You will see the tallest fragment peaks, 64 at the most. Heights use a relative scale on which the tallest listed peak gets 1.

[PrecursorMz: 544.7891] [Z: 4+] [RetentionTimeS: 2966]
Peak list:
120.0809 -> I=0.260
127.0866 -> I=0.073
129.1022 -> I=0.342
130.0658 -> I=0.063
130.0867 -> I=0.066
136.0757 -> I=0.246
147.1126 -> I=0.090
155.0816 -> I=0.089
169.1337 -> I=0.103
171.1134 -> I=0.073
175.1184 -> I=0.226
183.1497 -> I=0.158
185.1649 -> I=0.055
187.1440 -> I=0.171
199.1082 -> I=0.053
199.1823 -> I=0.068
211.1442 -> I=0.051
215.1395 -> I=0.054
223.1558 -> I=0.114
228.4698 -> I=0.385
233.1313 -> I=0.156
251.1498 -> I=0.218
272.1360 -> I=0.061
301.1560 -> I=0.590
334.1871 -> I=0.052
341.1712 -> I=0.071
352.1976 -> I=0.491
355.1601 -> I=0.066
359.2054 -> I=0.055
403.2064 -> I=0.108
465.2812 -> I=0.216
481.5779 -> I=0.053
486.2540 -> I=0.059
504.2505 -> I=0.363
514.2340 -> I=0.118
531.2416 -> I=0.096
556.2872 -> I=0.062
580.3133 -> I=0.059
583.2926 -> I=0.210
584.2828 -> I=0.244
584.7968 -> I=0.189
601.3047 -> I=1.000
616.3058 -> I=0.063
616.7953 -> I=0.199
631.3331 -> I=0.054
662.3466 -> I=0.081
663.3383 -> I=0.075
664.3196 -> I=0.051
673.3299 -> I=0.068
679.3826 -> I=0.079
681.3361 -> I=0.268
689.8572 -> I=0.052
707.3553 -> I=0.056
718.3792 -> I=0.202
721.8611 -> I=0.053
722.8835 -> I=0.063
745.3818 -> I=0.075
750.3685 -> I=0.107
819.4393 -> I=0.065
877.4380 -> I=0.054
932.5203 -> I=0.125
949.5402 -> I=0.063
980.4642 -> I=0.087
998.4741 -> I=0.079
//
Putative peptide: TIHLPEQLKEDGTLPTNNR [99%]
Modifications: none
Molecular formula: C93H154N28O32
Precursor error: -0.5 ppm
Matched intensity: 51%
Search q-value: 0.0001
Protein match: Testis-expressed protein 10 (TEX10, Q9NXF1)
Location: 37-55
Neutral mass: 2175.127 Da
Stretches of unproven order: T1-I2, P5-Q7, K9-L14
Peak labels: 601.3047 y5, 301.1560 y5(2+), 352.1976 b3, 504.2505 y4, 584.2828 y5-NH3, 175.1184 y1, 251.1498 int IH, 465.2812 b4, 583.2926 y5-H2O, 187.1440 a2, 183.1497 int LP-CO, 932.5203 b8, 223.1558 int IH-CO, 403.2064 y3, 171.1134 int PT-CO, 355.1601 int PEQ, 819.4393 b7, 272.1360 y2-NH3, 486.2540 int LKED, 215.1395 b2, 199.1082 int PT, 334.1871 b3-H2O, 211.1442 int LP

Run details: Sampled organism(s): Homo sapiens. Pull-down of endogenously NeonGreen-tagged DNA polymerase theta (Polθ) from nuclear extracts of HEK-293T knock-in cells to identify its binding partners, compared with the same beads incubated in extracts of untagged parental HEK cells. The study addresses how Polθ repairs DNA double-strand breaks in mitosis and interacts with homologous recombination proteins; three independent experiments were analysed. The sample: strain: HEK-293T; material: nuclear extract; extract: mNeonGreen-Trap immunoprecipitation. Enzyme used for proteolysis: trypsin. The instrument in this experiment was Orbitrap Exploris 480; ions were fragmented by HCD.